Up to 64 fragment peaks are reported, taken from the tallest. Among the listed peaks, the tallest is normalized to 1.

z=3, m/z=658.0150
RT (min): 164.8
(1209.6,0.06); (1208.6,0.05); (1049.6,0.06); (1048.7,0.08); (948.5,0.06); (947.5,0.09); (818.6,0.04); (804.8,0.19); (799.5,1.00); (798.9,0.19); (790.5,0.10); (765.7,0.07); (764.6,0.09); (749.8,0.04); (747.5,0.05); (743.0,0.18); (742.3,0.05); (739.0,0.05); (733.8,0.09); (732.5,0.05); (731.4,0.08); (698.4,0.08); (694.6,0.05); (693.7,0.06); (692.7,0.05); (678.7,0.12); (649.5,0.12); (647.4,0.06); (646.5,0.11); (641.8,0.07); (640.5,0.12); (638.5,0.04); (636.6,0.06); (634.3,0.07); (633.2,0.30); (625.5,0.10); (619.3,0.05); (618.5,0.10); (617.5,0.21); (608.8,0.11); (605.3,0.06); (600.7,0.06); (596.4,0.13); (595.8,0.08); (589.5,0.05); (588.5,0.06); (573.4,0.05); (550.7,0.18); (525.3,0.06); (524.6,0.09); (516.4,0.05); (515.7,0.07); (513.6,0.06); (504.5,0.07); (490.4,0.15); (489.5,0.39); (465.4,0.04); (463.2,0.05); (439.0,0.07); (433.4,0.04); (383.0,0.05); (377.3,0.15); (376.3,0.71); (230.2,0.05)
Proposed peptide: (tmt)-C(cam)LDLSETC(cam)FQLK(tmt) (confidence 0.99)
Modifications: a TMT 6/10/11-plex tag on the N-terminus, carbamidomethylation on C1, carbamidomethylation on C8 and a TMT 6/10/11-plex tag on K12 | Monoisotopic mass: 1971.0211 Da | Precursor error: +1.0 ppm | Share of listed intensity explained: 39% | Backbone bonds with an ion: 8 of 11 | Neutral mass: 1971.023 Da | Order taken from the database: C1-L4
Peak annotations: 376.3 (y1), 377.3 (y1 isotope), 383.0 (y4++), 465.4 (b6-H2O++), 489.5 (y2), 490.4 (y2 isotope), 513.6 (y6++), 595.8 (b8-H2O++), 617.5 (y3), 618.5 (y3 isotope), 678.7 (b9++), 731.4 (b4), 732.5 (b4 isotope), 764.6 (y4), 798.9 (b11++), 818.6 (b5), 947.5 (b6), 948.5 (b6 isotope), 1048.7 (b7), 1049.6 (b7 isotope), 1208.6 (b8)

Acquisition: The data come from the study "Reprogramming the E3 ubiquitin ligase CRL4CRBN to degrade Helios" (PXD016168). Organism: Homo sapiens. The sample: run type: fraction series; strain: Jurkat; material: cells; health: T-cell acute lymphoblastic leukemia cell line; time: 4 hours; tmt channels: vehicle (DMSO) x3, ALV1 1 µM, ALV2 1 µM; fraction: 19. Digestion enzyme: trypsin. Fragmentation: CID; instrument: Orbitrap Fusion Lumos. Fragment m/z values are accurate only to about 0.5.